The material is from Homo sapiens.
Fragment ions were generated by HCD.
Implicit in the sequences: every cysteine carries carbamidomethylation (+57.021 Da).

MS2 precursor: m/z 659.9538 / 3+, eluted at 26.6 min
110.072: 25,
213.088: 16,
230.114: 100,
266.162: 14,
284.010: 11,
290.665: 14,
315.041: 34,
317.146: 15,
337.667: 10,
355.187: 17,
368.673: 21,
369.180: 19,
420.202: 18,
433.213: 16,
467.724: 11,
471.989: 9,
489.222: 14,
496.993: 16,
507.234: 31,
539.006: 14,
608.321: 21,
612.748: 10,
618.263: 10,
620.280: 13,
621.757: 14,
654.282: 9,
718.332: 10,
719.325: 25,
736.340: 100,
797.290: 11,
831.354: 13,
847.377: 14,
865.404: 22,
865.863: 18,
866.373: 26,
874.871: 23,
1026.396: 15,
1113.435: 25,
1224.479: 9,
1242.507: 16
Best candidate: HKENVEQ(deam)SCEPGHQSPN
Chance of being right: 0.85
Next best: HKEN(deam)VEQSCEPGHQSPN 0.05
The site of the modification is ambiguous.
PTMs: deamidation on Q7
Elemental formula: C79H120N26O32S
Calculated mass: 1976.8283 Da
Protein match: Semaphorin-7A (SEMA7A, O75326)
Position in protein: 579-595
Precursor neutral mass: 1976.840 Da
Order not fixed by the main ion series: H1-K2, E3-V5, Q7-E10, P11-Q14, P16-N17
Annotated peaks for the leading candidate: y2 +PN 230.114, y3 +S 317.146, y7 736.340, y7^2 368.673, b2 +HK 266.162, b5 +ENV 608.321, b6^2 +E 369.180, b10 1242.507, b10^2 621.757, b14^2 831.354, b15^2 +S 874.871, y2-17 213.088, y7-18 718.332, y8-18 847.377, b10-18^2 612.748, b15-18^2 865.863, precursor-17^3 654.282, internal-PGHQ 420.202, internal-PGHQS 507.234, imm. H 110.072